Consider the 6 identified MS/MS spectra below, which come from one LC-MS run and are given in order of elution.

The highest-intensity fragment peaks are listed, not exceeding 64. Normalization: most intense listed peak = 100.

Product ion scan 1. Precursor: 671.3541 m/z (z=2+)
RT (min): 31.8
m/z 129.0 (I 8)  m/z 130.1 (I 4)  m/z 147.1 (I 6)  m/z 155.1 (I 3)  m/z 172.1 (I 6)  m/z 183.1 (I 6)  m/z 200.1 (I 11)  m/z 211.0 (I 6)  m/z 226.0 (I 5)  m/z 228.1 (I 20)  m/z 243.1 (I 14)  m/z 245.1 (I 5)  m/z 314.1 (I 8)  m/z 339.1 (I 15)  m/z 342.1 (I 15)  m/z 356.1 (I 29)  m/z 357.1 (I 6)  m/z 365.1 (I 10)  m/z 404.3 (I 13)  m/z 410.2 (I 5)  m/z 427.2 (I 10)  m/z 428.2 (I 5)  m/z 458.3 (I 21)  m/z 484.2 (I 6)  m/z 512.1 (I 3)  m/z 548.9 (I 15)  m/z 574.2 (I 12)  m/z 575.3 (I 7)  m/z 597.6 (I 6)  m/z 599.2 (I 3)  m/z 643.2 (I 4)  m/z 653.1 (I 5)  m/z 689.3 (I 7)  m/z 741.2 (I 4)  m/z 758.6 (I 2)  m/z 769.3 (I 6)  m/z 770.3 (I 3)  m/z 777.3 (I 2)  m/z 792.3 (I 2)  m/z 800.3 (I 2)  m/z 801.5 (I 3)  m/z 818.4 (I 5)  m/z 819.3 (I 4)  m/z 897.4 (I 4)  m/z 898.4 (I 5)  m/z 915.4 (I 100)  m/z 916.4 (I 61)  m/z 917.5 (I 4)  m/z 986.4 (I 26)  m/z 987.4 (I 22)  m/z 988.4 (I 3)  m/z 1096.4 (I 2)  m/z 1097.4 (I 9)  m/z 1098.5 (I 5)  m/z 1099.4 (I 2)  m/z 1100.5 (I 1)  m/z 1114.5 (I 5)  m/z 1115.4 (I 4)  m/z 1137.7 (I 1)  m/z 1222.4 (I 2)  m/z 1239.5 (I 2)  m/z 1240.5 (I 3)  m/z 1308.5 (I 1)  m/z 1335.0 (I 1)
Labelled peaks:
147.1 → y1+ +K
404.3 → y4+ +SAV
574.2 → y6+ +GI
689.3 → y7+ +D
818.4 → y8+ +E
915.4 → y9+ +P
458.3 → y9++
986.4 → y10+ +A
1114.5 → y11+ +Q
228.1 → b2+ +LN
356.1 → b3+ +Q
427.2 → b4+ +A
653.1 → b6+ +PE
129.0 → y1-H2O+
800.3 → y8-H2O+
897.4 → y9-H2O+
898.4 → y9-NH3+
1097.4 → y11-NH3+
548.9 → y11-H2O++
211.0 → b2-NH3+
339.1 → b3-NH3+
410.2 → b4-NH3+
200.1 → a2+
357.1 → b3+ isotope
916.4 → y9+ isotope
1098.5 → y11-NH3+ isotope
1115.4 → y11+ isotope
Possible sequences:
1) LNQAPEDGISAVK, probability 99%
Mods: none
Elemental formula: C57H96N16O21
Neutral mass: 1340.694 Da

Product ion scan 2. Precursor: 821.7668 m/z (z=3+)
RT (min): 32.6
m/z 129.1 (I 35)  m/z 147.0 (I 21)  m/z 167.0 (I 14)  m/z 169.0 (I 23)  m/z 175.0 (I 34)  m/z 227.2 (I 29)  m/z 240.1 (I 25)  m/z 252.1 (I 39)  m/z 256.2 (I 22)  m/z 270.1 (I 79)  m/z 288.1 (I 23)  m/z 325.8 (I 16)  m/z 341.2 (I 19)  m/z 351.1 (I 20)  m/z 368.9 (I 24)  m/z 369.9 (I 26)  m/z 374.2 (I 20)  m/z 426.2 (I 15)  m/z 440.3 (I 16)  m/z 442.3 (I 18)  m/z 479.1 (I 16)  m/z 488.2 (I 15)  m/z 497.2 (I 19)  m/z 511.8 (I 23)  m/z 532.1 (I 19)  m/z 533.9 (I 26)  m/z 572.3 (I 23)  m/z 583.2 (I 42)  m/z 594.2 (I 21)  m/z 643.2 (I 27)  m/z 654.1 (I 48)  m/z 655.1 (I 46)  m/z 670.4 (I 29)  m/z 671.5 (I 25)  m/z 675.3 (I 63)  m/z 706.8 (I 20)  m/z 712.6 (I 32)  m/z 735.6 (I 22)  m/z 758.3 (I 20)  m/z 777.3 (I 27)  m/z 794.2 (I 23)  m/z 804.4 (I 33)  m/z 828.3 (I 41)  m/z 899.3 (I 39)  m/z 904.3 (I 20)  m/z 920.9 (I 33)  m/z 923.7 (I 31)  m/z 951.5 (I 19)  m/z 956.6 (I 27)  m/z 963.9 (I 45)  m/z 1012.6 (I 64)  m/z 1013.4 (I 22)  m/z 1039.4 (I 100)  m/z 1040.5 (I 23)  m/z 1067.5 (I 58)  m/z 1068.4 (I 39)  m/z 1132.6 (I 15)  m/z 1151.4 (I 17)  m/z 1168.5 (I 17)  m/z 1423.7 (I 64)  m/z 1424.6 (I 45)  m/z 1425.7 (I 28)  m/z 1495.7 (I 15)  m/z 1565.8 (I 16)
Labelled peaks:
147.0 → y1+ +K
572.3 → y5+
643.2 → y6+ +A
828.3 → y9+ +GGA
899.3 → y10+ +A
1067.5 → y12+ +PA
1168.5 → y13+ +T
1423.7 → y16+ +PAS
712.6 → y16++
1565.8 → y18+ +AA
1039.4 → y25++
288.1 → b3+ +LSS
129.1 → y1-H2O+
1151.4 → y13-NH3+
270.1 → b3-H2O+
951.5 → b12-H2O+
1068.4 → y12+ isotope
1424.6 → y16+ isotope
Possible sequences:
1) LSSVPSGGAAAAAPASTPAAGGAAPAEKK, probability 90%
Mods: none
Elemental formula: C105H175N31O37
Neutral mass: 2462.279 Da

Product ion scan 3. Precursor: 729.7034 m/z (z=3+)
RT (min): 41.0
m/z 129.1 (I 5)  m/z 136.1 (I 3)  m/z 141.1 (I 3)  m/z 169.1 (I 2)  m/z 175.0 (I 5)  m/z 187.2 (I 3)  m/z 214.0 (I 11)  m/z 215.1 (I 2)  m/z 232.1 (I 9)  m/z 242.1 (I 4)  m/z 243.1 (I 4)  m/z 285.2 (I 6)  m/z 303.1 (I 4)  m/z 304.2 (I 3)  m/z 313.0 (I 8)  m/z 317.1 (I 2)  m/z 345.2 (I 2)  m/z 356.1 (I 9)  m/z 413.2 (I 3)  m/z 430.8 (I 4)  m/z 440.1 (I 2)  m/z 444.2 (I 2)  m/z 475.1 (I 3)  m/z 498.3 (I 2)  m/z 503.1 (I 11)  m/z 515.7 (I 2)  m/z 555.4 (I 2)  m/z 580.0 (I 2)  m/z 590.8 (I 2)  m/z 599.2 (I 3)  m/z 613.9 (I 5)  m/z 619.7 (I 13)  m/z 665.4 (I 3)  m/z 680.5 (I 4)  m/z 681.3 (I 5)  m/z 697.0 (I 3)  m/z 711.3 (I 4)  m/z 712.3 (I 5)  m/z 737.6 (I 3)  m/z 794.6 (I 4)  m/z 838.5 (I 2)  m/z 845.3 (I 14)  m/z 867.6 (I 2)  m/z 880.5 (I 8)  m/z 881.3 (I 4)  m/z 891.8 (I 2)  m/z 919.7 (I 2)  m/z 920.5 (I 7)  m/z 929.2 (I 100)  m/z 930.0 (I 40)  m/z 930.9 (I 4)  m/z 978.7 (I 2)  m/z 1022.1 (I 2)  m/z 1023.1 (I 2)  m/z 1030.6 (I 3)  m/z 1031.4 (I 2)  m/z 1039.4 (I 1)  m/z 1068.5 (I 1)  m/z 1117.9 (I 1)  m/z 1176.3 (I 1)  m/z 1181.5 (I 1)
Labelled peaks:
175.0 → y1+ +R
1030.6 → y9+
737.6 → y14++
794.6 → y15++ +N
845.3 → y16++ +T
929.2 → y18++ +PA
619.7 → y18+++
978.7 → y19++ +V
232.1 → b3+ +SGS
214.0 → b3-H2O+
880.5 → y17++ or b10-H2O+
1031.4 → y9+ isotope
Possible sequences:
1) SGSVPATNLASGDRVVVSGEER, probability 99%
Mods: none
Elemental formula: C89H151N29O35
Neutral mass: 2186.088 Da

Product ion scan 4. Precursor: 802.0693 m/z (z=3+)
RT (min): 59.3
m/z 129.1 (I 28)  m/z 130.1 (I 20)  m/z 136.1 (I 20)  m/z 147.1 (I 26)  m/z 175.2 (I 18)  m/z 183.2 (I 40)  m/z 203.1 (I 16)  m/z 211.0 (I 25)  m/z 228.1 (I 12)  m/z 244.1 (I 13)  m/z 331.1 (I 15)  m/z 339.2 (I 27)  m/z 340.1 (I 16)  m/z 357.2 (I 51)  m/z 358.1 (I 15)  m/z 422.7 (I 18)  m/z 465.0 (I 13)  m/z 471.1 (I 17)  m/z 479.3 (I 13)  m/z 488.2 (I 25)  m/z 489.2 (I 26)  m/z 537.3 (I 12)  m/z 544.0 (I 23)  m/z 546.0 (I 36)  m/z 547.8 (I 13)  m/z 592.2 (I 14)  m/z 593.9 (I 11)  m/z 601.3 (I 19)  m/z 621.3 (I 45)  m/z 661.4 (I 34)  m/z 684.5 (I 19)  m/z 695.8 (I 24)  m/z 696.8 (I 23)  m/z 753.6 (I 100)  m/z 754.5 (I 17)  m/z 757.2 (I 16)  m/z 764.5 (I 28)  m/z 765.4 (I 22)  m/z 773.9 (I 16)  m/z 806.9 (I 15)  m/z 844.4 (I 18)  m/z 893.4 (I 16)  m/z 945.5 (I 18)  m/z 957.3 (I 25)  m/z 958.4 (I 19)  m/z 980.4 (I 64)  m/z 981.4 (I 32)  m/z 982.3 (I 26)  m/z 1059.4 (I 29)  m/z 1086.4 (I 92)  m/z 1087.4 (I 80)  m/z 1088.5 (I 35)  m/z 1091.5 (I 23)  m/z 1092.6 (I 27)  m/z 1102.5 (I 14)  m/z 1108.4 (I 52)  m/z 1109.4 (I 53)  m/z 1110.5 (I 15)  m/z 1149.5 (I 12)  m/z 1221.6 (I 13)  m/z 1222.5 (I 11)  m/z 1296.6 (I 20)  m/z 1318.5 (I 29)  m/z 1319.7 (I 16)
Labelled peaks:
147.1 → y1+ +K
488.2 → y4+ +NNI
601.3 → y5+ +L
764.5 → y6+ +Y
893.4 → y7+ +E
980.4 → y8+ +S
1108.4 → y9+ +Q
1221.6 → y10+ +I
1318.5 → y11+ +P
203.1 → b2+ +MA
331.1 → b3+ +Q
844.4 → b7+
422.7 → b7++
957.3 → b8+ +L
479.3 → b8++
1086.4 → b9+ +E
592.2 → b10++ +P
1296.6 → b11+ +I
129.1 → y1-H2O+
471.1 → y4-NH3+
1091.5 → y9-NH3+
1092.6 → y18-H2O++
136.1 → imm(Y)
958.4 → b8+ isotope
981.4 → y8+ isotope
1087.4 → b9+ isotope
1222.5 → y10+ isotope
1319.7 → y11+ isotope
Possible sequences:
1) MAQNDRQLEPIQSEYLNNIK, probability 99%
Mods: none
Elemental formula: C102H166N30O35S
Neutral mass: 2403.186 Da

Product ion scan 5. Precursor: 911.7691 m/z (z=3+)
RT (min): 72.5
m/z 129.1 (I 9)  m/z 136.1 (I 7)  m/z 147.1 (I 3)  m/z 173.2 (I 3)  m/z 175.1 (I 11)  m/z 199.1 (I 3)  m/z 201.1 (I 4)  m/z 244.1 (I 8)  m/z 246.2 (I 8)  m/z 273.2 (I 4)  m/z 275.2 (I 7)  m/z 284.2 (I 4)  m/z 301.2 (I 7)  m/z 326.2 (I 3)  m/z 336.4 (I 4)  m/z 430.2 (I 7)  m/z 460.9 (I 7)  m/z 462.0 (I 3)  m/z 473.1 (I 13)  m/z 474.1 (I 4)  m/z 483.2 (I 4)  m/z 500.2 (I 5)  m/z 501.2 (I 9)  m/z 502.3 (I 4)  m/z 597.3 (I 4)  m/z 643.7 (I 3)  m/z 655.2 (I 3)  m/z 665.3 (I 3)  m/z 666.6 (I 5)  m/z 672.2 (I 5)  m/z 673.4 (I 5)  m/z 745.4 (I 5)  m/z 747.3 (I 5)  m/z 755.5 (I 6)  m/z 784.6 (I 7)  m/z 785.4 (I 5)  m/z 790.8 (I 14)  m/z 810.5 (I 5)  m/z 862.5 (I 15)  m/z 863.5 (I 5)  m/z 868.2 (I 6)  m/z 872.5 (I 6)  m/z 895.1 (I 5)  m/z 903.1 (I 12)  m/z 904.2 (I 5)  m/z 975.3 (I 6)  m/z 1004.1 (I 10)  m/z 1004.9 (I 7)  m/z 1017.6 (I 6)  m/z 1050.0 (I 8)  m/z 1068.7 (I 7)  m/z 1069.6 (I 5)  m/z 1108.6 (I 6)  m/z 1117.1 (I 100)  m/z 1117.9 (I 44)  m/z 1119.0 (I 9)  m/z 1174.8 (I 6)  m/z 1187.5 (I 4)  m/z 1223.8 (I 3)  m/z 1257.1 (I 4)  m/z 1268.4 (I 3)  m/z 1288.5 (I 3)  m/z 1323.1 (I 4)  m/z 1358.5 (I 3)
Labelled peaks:
175.1 → y1+ +R
460.9 → y7++
862.5 → y14++
1004.1 → y17++ +GPE
1068.7 → y18++ +E
1117.1 → y19++ +P
790.8 → y20+++ +H
201.1 → b2+ +VT
501.2 → b4+ +YH
1017.6 → y8-H2O+
483.2 → b4-H2O+
173.2 → a2+
136.1 → imm(Y)
502.3 → b4+ isotope
Possible sequences:
1) VTYHPEGPEGPEYEIDFTPPFRR, probability 90%
Mods: none
Elemental formula: C126H177N31O38
Neutral mass: 2732.285 Da

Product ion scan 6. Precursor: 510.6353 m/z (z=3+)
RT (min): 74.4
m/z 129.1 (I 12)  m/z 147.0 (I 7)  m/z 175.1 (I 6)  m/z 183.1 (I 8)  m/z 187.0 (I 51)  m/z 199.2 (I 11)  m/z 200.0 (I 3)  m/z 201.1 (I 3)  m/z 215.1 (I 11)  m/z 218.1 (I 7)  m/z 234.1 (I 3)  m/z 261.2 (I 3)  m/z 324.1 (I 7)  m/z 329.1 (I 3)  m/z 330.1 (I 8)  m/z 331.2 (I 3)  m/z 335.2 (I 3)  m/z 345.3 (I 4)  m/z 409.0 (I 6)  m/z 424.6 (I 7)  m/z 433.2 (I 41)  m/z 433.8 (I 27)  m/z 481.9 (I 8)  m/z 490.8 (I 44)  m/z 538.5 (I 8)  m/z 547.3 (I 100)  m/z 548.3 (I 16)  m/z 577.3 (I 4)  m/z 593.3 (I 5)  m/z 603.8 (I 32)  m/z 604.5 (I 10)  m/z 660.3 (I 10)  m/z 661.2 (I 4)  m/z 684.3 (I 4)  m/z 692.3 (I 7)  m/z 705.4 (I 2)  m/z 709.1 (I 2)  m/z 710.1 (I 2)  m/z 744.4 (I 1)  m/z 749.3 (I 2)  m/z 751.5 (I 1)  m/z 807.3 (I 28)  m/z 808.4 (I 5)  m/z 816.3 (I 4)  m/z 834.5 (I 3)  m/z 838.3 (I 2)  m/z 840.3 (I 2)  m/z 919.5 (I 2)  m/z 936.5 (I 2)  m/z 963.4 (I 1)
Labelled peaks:
175.1 → y1+ +R
345.3 → y3+ +LG
433.2 → y8++
490.8 → y9++ +D
547.3 → y10++ +I
603.8 → y11++ +I
660.3 → y12++ +L
324.1 → b3+ +[Gln->pyro-Glu]-QVL
593.3 → b11++
215.1 → y2-NH3+
577.3 → y5-H2O+
481.9 → y9-H2O++
183.1 → a2+
Possible sequences:
1) [Gln->pyro-Glu]-QVLIIDGRGHLLGR, probability 99%
Mods: cyclisation to pyroglutamate on the N-terminus
Elemental formula: C68H116N22O18
Neutral mass: 1528.884 Da

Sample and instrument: This one is from Xenopus laevis. The study asks why the histone variant H3.3, and in particular its serine 31, is required for Xenopus gastrulation. Biotinylated H3.3 N-terminal tail peptides (wild type, S31A, phospho-mimic S31D) were used as baits in pull-downs from interphase or mitotic Xenopus egg extracts to identify proteins attracted or repelled by the S31 change. Conditions of this sample: material: egg extract; extract: biotinylated H3.3 N-terminal tail peptide pull-down, streptavidin beads. The protease used was trypsin. Instrument: Orbitrap Fusion (fragmentation by HCD). Fragment tolerance: 0.5 m/z.